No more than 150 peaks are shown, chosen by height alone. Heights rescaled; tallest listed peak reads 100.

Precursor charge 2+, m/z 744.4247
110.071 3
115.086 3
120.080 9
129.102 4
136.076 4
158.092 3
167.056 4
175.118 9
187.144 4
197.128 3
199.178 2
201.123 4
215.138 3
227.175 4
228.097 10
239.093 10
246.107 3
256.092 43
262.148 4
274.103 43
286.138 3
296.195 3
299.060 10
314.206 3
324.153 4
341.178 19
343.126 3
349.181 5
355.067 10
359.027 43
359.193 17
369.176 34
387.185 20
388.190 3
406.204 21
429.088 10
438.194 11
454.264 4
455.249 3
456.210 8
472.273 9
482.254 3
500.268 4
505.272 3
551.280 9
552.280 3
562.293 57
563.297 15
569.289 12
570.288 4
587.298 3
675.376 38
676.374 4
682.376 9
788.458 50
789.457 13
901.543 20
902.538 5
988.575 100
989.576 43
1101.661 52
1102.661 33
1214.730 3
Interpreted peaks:
y1 +R 175.118
y2 +S 262.148
y3 +S 349.181
y4 +G 406.204
y5 +V 505.272
y6 +G 562.293
y7 +L 675.376
y8 +I 788.458
y9 +I 901.543
y10 +S 988.575
y11 +I 1101.661
y12 +I 1214.730
b3 +N(deam)GT 274.103
b4 +I 387.185
b5 +I 500.268
b6 +S 587.298
y1-NH3 158.092
y4-H2O 388.190
b3-H2O 256.092
b4-H2O 369.176
b5-H2O 482.254
b6-H2O 569.289
b7-H2O 682.376
a3 246.107
a4 359.193
a5 472.273
internal TI-CO 187.144
internal TI-H2O 197.128
internal II-CO 199.178
internal IS 201.123
internal TI 215.138
internal II 227.175
internal IIS-H2O 296.195
internal IIS 314.206
y6 13C 563.297
b6-H2O 13C 570.288
y7 13C 676.374
y8 13C 789.457
y10 13C 989.576
y11 13C 1102.661
Best hit: N(deam)GTIISIILGVGSSR
Certainty: 98%
Modified residues: deamidation on N1
Matched intensity: 78%
Cleavages seen: 12 of 14
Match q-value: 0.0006
Measured neutral mass: 1486.835 Da

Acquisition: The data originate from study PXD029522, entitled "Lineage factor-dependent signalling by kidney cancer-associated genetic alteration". Organism of origin: Homo sapiens. Experimental condition: material: cells; health: clear cell renal cell carcinoma; treatment: anti-PAX8 pull-down. Digestion of the proteins employed trypsin. Note that the data were acquired on Q Exactive with HCD fragmentation.